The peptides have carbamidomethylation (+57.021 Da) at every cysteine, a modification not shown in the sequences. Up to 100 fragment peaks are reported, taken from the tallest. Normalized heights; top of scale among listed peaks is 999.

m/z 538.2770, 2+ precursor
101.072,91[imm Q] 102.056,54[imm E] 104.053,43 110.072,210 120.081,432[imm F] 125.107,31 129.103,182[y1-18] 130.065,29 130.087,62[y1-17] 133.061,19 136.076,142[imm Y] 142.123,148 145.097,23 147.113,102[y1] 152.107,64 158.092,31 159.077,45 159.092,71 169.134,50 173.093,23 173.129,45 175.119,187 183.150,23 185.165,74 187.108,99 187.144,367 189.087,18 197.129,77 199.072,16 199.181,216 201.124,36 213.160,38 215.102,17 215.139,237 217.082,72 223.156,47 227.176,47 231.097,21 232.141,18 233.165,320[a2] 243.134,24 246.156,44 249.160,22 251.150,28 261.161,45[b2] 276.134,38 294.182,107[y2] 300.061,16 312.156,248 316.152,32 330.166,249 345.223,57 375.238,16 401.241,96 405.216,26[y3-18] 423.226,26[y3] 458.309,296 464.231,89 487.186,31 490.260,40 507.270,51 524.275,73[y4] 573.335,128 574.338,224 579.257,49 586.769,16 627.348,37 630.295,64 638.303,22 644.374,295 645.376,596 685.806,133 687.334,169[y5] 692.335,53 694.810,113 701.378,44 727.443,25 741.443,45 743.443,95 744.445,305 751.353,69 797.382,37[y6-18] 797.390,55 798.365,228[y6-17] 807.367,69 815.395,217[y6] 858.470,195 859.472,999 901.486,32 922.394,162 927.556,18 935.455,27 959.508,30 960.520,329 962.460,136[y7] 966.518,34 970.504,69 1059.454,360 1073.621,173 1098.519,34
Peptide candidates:
* LFQYTEFK (confidence 99%)
Formula: C53H74N10O14
Monoisotopic mass: 1074.5386 Da
Explained intensity: 22%
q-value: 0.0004
Neutral mass: 1074.539 Da
Residues the ladder does not order: none

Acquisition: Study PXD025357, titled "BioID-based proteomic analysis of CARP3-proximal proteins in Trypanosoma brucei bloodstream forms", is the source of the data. Sample from Trypanosoma brucei. Recorded for this sample: material: cells; time: bloodstream form. Enzyme used for proteolysis: trypsin. Spectra were acquired on Q Exactive. Charge deconvolution was applied to those fragments whose charge was readable.